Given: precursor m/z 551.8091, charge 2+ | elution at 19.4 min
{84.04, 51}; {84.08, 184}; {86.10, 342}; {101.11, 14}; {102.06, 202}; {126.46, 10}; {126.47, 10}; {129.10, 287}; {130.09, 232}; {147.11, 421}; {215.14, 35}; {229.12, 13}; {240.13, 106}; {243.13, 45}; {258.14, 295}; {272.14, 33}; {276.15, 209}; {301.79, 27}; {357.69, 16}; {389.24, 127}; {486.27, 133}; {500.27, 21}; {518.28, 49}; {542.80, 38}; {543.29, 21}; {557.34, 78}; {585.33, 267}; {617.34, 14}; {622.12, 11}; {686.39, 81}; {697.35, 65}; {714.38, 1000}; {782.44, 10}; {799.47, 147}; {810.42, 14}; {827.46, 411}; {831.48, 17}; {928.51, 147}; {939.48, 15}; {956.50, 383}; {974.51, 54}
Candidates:
#1 RDTLVEIEK 99%
Mods: none | Elemental formula: C47H83N13O17 | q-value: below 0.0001 | Protein: leucine--tRNA ligase (SMACR_08166, A0A8S8ZKG9) | Residues: 30-38
Assigned peaks:
{84.04, 51} (Imm-E-H2O); {84.08, 184} (Imm-K-NH3); {86.10, 342} (Imm-L/I); {101.11, 14} (Imm-K); {102.06, 202} (Imm-E); {126.46, 10} (?); {126.47, 10} (?); {129.10, 287} (y1-H2O); {130.09, 232} (y1-NH3); {147.11, 421} (y1); {215.14, 35} (internal TL); {229.12, 13} (?); {240.13, 106} (?); {243.13, 45} (internal EI); {258.14, 295} (y2-H2O); {272.14, 33} (b2); {276.15, 209} (y2); {301.79, 27} (?); {357.69, 16} (b6^2); {389.24, 127} (y3); {486.27, 133} (b4); {500.27, 21} (y4-H2O); {518.28, 49} (y4); {542.80, 38} (precursor-H2O^2); {543.29, 21} (precursor-NH3^2); {557.34, 78} (a5); {585.33, 267} (b5); {617.34, 14} (?); {622.12, 11} (?); {686.39, 81} (?); {697.35, 65} (b6-NH3); {714.38, 1000} (b6); {782.44, 10} (?); {799.47, 147} (a7); {810.42, 14} (?); {827.46, 411} (b7); {831.48, 17} (y7); {928.51, 147} (a8); {939.48, 15} (b8-NH3); {956.50, 383} (b8); {974.51, 54} (?)

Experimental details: This sample is of Sordaria macrospora origin. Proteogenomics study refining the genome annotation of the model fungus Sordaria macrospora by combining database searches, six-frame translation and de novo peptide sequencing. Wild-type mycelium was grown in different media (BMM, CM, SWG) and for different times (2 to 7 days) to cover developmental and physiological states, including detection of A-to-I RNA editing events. Recorded for this sample: strain: R19027 (wild type); genotype: wild type; genome: PRJNA391581; material: mycelium; time: 7 days; medium: BMM liquid medium; method: trypsin digestion, pH 8. The peptides result from digestion with trypsin.